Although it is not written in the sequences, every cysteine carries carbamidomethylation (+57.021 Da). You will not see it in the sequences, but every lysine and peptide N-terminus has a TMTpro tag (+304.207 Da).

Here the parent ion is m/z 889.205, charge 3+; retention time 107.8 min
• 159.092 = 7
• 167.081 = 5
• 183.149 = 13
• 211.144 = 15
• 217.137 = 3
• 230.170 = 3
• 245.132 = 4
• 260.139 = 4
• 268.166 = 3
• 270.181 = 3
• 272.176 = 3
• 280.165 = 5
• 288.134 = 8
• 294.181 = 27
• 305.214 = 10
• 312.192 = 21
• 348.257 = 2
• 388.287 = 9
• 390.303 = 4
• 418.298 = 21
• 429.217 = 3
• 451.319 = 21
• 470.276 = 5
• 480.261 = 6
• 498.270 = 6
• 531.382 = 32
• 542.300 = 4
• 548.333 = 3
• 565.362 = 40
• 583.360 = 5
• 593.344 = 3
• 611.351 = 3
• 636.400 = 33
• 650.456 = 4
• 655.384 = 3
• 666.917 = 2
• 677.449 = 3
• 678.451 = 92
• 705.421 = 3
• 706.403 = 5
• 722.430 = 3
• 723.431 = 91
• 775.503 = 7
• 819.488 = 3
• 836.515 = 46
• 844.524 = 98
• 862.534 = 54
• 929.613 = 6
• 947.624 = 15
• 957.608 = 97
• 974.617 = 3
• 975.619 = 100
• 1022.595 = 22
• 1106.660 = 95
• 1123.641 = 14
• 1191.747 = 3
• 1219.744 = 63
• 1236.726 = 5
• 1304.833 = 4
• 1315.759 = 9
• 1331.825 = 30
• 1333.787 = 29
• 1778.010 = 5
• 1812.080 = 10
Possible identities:
1) IIFPSIMLLPLTWLSANK (0.99)
PTMs: only the fixed ones | Backbone bonds with an ion: 17 of 17 | Order not shown by the fragments: none
What each peak is:
* 159.092 = Imm-W
* 183.149 = internal LP-CO
* 211.144 = internal LP
* 217.137 = internal IM-CO
* 245.132 = internal IM
* 260.139 = internal TW-CO
* 288.134 = internal TW
* 294.181 = internal PLT-H2O
* 305.214 = intact tag
* 312.192 = internal PLT
* 390.303 = a1
* 418.298 = b1
* 429.217 = internal PSIM
* 451.319 = y1
* 498.270 = internal PLTW
* 531.382 = b2
* 542.300 = internal PSIML
* 548.333 = y2-NH3
* 565.362 = y2
* 611.351 = internal PLTWL
* 636.400 = y3
* 650.456 = a3
* 655.384 = internal PSIMLL
* 678.451 = b3
* 705.421 = y4-H2O
* 706.403 = y4-NH3
* 723.431 = y4
* 775.503 = b4
* 819.488 = y5-NH3
* 836.515 = y5
* 844.524 = b5-H2O
* 862.534 = b5
* 947.624 = a6
* 957.608 = b6-H2O
* 975.619 = b6
* 1022.595 = y6
* 1106.660 = b7
* 1123.641 = y7
* 1191.747 = a8
* 1219.744 = b8
* 1236.726 = y8
* 1315.759 = y9-H2O
* 1333.787 = y9
* 1812.080 = b13-H2O

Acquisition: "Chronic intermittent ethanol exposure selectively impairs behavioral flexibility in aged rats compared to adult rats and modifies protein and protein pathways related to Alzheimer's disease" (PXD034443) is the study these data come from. Sampled organism(s): Rattus norvegicus. Sample conditions: material: hippocampus; time: aged (70 weeks old at start); tmt mix: ethanol gavage and water gavage rats; fraction: 21. For digestion, trypsin was used. Spectrometer: Q Exactive HF.